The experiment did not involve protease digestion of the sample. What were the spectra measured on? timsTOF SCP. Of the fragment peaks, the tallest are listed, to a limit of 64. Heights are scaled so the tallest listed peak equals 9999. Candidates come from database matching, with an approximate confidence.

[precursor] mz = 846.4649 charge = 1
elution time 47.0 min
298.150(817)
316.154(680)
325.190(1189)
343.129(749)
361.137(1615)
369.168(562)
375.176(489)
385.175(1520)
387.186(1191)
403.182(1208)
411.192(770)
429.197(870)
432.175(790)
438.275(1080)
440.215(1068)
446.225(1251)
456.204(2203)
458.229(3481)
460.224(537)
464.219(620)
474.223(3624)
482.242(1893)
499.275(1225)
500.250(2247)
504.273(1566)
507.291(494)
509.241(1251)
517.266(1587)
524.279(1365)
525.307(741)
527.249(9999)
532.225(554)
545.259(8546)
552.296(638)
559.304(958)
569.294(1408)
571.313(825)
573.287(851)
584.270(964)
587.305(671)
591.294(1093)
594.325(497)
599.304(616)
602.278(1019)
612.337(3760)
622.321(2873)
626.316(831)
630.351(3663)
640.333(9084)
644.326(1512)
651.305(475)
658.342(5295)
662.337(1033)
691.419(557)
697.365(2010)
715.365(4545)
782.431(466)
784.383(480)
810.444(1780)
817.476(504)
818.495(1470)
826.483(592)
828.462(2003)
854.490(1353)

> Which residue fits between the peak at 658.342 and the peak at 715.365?
The spacing of 57.023 matches glycine (G), whose residue mass is 57.021.

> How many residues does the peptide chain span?
It has 9 residues.

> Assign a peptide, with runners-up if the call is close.
ALASDSIGL (confidence 99%)

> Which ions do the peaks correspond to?
internal DSI = 316.15, b4-18 = 325.19, internal ASDS = 361.14, internal LASD = 387.19, internal SDSI = 403.18, b5-18 = 440.22, b5 = 458.23, y5 = 504.27, a6 = 517.27, b6-18 = 527.25, b6 = 545.26, y6-18 = 573.29, y6 = 591.29, a7 = 630.35, b7-18 = 640.33, y7-18 = 644.33, b7 = 658.34, y7 = 662.34, b8 = 715.37